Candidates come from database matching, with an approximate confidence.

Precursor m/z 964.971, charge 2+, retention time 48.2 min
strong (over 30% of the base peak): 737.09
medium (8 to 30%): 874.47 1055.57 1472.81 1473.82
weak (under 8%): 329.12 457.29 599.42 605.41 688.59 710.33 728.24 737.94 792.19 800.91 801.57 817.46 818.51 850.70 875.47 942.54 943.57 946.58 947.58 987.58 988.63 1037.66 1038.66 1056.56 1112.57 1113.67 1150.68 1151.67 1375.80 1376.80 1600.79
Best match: NDVQPPQYLGPDSTIER, 99%
Modified residues: none
Calculated mass: 1927.9276 Da
Share of listed intensity explained: 94%
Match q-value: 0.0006
Measured neutral mass: 1927.927 Da
Peak assignments: 329.12 [b3], 457.29 [b4], 605.41 [y5], 737.09 [y13^2+], 792.19 [y14-18^2+], 800.91 [y14^2+], 817.46 [y7], 818.51 [y7 isotope], 874.47 [y8], 875.47 [y8 isotope], 942.54 [b8], 943.57 [b8 isotope], 987.58 [y9], 988.63 [y9 isotope], 1038.66 [b9-17], 1055.57 [b9], 1056.56 [b9 isotope], 1112.57 [b10], 1113.67 [b10 isotope], 1150.68 [y10], 1151.67 [y10 isotope], 1375.80 [y12], 1376.80 [y12 isotope], 1472.81 [y13], 1473.82 [y13 isotope]

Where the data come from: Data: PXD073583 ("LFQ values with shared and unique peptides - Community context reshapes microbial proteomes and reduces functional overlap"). Recorded for this sample: medium: YCFA medium. Enzyme used for proteolysis: trypsin. Fragmentation type: CID. Expect fragment mass errors of up to 0.5 m/z.